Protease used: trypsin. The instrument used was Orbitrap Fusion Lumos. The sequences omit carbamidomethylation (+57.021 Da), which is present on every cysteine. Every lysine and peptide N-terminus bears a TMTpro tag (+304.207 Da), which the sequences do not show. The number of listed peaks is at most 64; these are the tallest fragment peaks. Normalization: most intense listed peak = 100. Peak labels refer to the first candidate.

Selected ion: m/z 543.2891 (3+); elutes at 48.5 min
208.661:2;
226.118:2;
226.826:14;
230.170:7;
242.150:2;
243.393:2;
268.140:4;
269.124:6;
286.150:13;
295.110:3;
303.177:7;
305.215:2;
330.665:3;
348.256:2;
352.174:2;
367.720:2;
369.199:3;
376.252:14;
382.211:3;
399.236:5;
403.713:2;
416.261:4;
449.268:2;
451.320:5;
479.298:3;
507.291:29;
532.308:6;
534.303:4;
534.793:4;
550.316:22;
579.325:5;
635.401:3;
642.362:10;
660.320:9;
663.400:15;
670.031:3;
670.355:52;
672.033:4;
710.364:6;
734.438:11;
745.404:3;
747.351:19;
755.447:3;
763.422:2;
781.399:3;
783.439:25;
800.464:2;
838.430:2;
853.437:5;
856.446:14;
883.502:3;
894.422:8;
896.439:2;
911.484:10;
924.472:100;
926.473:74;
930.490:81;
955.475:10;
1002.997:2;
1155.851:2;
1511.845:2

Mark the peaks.
m/z 369.199: y3 +HGR
m/z 660.320: y6 +GAY
m/z 330.665: y6^2+
m/z 747.351: y7 +S
m/z 894.422: y8 +F
m/z 449.268: b2 +SG
m/z 550.316: b3 +T
m/z 663.400: b4 +I
m/z 734.438: b5 +A
m/z 352.174: y3-NH3
m/z 532.308: b3-H2O
m/z 635.401: a4
m/z 305.215: whole tag

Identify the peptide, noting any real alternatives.
SGTIAFSGAYHGR (99%)

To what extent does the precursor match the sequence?
m/z calculated: 543.2886. Resulting error: +1.0 ppm.

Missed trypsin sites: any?
Missed cleavages: none.